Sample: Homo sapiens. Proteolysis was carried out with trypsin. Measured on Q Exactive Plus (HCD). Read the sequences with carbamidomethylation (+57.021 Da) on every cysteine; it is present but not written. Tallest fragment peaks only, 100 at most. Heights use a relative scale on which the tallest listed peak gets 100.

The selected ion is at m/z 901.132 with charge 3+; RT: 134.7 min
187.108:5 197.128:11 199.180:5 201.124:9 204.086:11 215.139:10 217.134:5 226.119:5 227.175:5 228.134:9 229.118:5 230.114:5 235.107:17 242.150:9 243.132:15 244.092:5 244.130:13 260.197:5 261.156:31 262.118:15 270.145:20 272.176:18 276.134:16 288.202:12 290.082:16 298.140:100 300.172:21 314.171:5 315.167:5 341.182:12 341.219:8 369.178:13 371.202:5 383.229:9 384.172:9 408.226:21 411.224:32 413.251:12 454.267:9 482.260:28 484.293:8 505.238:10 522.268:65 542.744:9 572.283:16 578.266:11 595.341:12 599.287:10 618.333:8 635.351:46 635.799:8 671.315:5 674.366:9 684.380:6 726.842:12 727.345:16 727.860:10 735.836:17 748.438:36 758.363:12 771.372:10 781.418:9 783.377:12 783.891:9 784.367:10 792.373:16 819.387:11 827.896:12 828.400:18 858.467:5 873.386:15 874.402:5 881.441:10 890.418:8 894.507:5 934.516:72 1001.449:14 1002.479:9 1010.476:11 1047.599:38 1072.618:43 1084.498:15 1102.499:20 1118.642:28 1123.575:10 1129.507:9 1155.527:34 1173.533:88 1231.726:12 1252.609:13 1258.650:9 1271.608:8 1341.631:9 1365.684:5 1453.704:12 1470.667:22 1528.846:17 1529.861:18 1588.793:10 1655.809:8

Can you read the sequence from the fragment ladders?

A precursor at m/z 901.132 with charge 3+ means a neutral mass of 2700.374 Da.

y series, reading in from the C-terminus, initial value water plus a proton (19.018):
y2 261.156: +242.138 = perhaps E + L/I, or K + N (order unknown)
y3 408.226: +147.070 = F
y4 522.268: +114.042 = N
y5 635.351: +113.083 = L/I
y6 748.438: +113.087 = L/I
y7 934.516: +186.078 = W
y8 1047.599: +113.083 = L/I
y9 1118.642: +71.043 = A
y10 1231.726: +113.084 = L/I
y? 1528.846: +297.120 = a stretch of undetermined residues
Final y -> MH+: 1172.54 = a stretch of undetermined residues

b fragments, read from the N-terminus, starting with one proton (1.007):
b? 572.283: +571.276 = a stretch of undetermined residues
b? 758.363: +186.080 = W
b? 873.386: +115.023 = D
b? 1001.449: +128.063 = Q
b? 1102.499: +101.050 = T
b? 1173.533: +71.034 = A
b? 1341.631: +168.098 = perhaps A + P (order unknown)
b? 1470.667: +129.036 = E

That gives (571.276 Da)WDQTA(168.098 Da)ELALWLLNF(242.138 Da); these steps do not settle the rest. L is written for L/I.

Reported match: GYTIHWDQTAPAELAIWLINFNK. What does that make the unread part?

571.276 Da is GYTIH, whose residues add up to 571.275.
168.098 Da is PA, whose residues add up to 168.090.
242.138 Da is NK, whose residues add up to 242.138.
Whole peptide: calculated 2700.370 Da, measured 2700.374.

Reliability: 0.99
Annotation: 197.13 -> int TI-18, 199.18 -> int LI-28, 215.14 -> int TI, 227.18 -> int LI, 228.13 -> int IN, 230.11 -> int QT, 244.09 -> int DQ, 244.13 -> y_2-17, 261.16 -> y_2, 262.12 -> int NF, 270.15 -> int TAP, 272.18 -> int IW-28, 298.14 -> int PAE, 300.17 -> int IW, 314.17 -> int AEL, 341.18 -> int TAPA, 341.22 -> int LIN, 369.18 -> int APAE, 408.23 -> y_3, 411.22 -> int PAEL, 482.26 -> int PAELA, 484.29 -> int LAIW, 505.24 -> y_4-17, 522.27 -> y_4, 542.74 -> b_9-18^2, 572.28 -> b_5, 578.27 -> b_10-18^2, 618.33 -> y_5-17, 635.35 -> y_5, 635.80 -> b_11^2, 671.32 -> b_12^2, 735.84 -> b_13^2, 748.44 -> y_6, 758.36 -> b_6, 783.38 -> b_14-18^2, 792.37 -> b_14^2, 819.39 -> b_15-17^2, 827.90 -> b_15^2, 828.40 -> b_15^2 13C, 873.39 -> b_7, 934.52 -> y_7, 1001.45 -> b_8, 1047.60 -> y_8, 1084.50 -> b_9-18, 1102.50 -> b_9, 1118.64 -> y_9, 1155.53 -> b_10-18, 1173.53 -> b_10, 1231.73 -> y_10, 1341.63 -> b_12, 1470.67 -> b_13, 1528.85 -> y_13, 1529.86 -> y_13 13C